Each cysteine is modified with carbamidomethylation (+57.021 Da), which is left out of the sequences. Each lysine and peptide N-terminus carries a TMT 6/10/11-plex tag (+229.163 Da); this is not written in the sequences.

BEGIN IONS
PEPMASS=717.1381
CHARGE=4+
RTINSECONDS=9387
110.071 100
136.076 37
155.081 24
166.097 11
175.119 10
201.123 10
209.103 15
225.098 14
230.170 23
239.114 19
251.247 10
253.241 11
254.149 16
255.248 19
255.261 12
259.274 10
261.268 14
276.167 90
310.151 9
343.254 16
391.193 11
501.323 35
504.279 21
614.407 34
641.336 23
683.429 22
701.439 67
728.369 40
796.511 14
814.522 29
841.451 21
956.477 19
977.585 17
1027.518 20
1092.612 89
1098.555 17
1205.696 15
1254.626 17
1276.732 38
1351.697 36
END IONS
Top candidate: IASLSLYDIAHTPGVAADLSHIDTR (99%)
Calculated mass: 2864.5235 Da
Matched intensity: 90%
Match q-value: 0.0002
Organism: Mytilus galloprovincialis
Precursor neutral mass: 2864.523 Da
Order not shown by the fragments: A2-S3, H11-T12, P13-V15
Annotation: 110.07 = Imm-H, 276.17 = y2, 1092.61 = b8, 701.44 = b5, 728.37 = y6, 1276.73 = b10, 136.08 = Imm-Y, 1351.70 = y13, 501.32 = b3, 614.41 = b4, 814.52 = b6, 155.08 = int. PG, 641.34 = y5, 230.17 = cleaved tag, 683.43 = b5-H2O, 841.45 = y7, 504.28 = y4, 1027.52 = y9, 239.11 = int. HT, 956.48 = y8, 977.59 = b7, 1098.56 = y10, 343.25 = b1, 254.15 = int. PGV, 1205.70 = b9, 209.10 = int. AH, 796.51 = b6-H2O, 225.10 = int. SH, 391.19 = y3, 175.12 = y1, 201.12 = int. SL, 310.15 = int. AHT

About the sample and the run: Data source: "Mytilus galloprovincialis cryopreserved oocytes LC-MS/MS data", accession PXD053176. Source species: Mytilus galloprovincialis. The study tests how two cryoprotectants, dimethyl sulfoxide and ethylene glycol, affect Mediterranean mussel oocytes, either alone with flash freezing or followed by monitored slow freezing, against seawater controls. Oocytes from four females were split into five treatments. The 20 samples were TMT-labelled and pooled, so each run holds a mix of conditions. Experimental condition: material: oocytes; multiplexed conditions: seawater control, DMSO 1.5 M, ethylene glycol 1.5 M, each cryoprotectant with flash freezing or monitored slow freezing; fraction: 6. Protease used: trypsin. Note that the instrument was LTQ Orbitrap Elite.